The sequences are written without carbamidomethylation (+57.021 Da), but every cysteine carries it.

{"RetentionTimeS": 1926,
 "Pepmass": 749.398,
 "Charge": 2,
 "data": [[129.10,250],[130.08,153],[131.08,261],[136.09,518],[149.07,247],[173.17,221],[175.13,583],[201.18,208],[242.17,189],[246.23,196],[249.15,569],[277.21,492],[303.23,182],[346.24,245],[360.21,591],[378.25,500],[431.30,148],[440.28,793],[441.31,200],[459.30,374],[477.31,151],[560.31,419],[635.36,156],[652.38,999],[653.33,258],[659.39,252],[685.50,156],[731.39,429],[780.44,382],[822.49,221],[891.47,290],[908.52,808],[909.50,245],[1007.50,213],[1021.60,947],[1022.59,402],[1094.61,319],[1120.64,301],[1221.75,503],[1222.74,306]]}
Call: IYTVIQQPDHQR (confidence 99%)
Modified residues: none | Formula: C66H104N20O20 | Intensity explained: 72% | Bond coverage: 9 of 11 | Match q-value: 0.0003 | Stretches of unproven order: I1-Y2, P8-D9
Explained peaks:
- Imm-Y, 136.09
- y1, 175.13
- a2, 249.15
- b2, 277.21
- y2, 303.23
- b3-H2O, 360.21
- b3, 378.25
- y3, 440.28
- y3 isotope, 441.31
- b4-H2O, 459.30
- b4, 477.31
- y5-NH3, 635.36
- y5, 652.38
- y5 isotope, 653.33
- y6, 780.44
- y7-NH3, 891.47
- y7, 908.52
- y7 isotope, 909.50
- y8, 1021.60
- y8 isotope, 1022.59
- y9, 1120.64
- y10, 1221.75
- y10 isotope, 1222.74

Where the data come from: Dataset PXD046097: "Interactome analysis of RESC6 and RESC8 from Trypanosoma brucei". Sample: Trypanosoma brucei. The sample: strain: procyclic form 29-13; material: mitochondrial extract; extract: streptavidin pulldown of biotinylated proteins; genotype: RESC8-TurboID, RESC14 RNAi. Digestion was done with trypsin. Run on Orbitrap Fusion Lumos, fragmented with HCD. Fragment tolerance: 0.5 m/z.